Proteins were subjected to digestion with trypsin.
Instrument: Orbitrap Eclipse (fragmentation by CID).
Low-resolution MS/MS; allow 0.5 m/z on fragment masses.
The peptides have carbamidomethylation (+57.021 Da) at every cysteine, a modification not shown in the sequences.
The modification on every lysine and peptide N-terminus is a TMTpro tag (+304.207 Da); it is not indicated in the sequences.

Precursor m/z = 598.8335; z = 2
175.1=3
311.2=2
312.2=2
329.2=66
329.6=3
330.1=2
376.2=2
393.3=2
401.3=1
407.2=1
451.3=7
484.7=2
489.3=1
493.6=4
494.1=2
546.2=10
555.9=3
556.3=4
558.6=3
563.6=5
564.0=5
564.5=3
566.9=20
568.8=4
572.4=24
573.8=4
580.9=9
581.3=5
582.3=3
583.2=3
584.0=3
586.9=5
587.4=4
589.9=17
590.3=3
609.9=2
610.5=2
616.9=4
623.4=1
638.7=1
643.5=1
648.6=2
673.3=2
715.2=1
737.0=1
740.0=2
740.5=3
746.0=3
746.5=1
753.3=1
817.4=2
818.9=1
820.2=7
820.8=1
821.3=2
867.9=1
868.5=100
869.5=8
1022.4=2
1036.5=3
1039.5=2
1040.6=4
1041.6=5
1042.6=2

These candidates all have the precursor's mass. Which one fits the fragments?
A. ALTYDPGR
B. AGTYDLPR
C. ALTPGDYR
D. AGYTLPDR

It's A: ALTYDPGR. b and y ions matched to peaks: 9 for A, 4 for B, 6 for C and 4 for D.

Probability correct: 0.99
Ion assignments:
175.1 y_1
312.2 y_3-NH3
329.2 y_3
572.4 b_3-H2O
589.9 parent-H2O²⁺
868.5 b_5
869.5 b_5 M+1
1022.4 b_7